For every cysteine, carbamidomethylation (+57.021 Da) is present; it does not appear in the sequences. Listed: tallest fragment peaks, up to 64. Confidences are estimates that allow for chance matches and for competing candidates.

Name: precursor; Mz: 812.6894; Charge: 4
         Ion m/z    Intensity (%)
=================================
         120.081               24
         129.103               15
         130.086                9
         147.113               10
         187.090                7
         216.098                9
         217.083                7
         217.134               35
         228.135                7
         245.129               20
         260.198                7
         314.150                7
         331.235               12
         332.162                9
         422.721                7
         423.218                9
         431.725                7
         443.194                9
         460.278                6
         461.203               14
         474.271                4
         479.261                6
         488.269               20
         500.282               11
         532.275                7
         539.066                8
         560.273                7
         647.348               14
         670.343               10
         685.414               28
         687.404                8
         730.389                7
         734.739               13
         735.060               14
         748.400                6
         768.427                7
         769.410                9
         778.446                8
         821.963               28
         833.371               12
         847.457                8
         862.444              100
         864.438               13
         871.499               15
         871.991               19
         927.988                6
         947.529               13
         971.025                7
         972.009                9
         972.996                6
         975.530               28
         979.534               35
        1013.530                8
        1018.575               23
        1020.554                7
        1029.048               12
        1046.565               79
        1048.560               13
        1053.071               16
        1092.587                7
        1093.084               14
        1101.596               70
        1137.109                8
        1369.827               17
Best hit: TREIFTNLAPFSEVSADGEKRVLNLEALK
ID confidence: near certain
Molecular formula: C144H235N39O46; Theoretical neutral mass: 3246.7248 Da; Neutral mass: 3246.728 Da; Stretches of unproven order: T1-I4, S12-E13, A16-D17, G18-L23, N24-L25
Fragment matches: 120.081 = Imm-F, 129.103 = y1-H2O, 130.086 = y1-NH3, 147.113 = y1, 216.098 = int. TN, 217.083 = int. SE, 217.134 = int. PF-CO, 228.135 = int. NL, 245.129 = int. PF, 260.198 = y2, 314.150 = int. PFS-H2O, 331.235 = y3, 332.162 = int. PFS, 422.721 = b7-H2O^2+, 431.725 = b7^2+, 460.278 = y4, 461.203 = int. PFSE, 479.261 = b8-H2O^2+, 488.269 = b8^2+, 500.282 = b4, 560.273 = int. PFSEV, 647.348 = b5, 685.414 = y12^2+, 687.404 = y6, 730.389 = b6-H2O, 734.739 = y20^3+, 748.400 = b6, 778.446 = y14^2+, 821.963 = y15^2+, 862.444 = b7, 871.499 = y16^2+, 947.529 = a8, 971.025 = y18-NH3^2+, 975.530 = b8, 979.534 = y18^2+, 1018.575 = a9, 1046.565 = b9, 1053.071 = y19^2+, 1092.587 = y20-H2O^2+, 1093.084 = y20-NH3^2+, 1101.596 = y20^2+, 1137.109 = y21^2+, 1369.827 = y12

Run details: The sample was sourced from Homo sapiens. Proteolysis was carried out with trypsin. Which fragmentation method? HCD.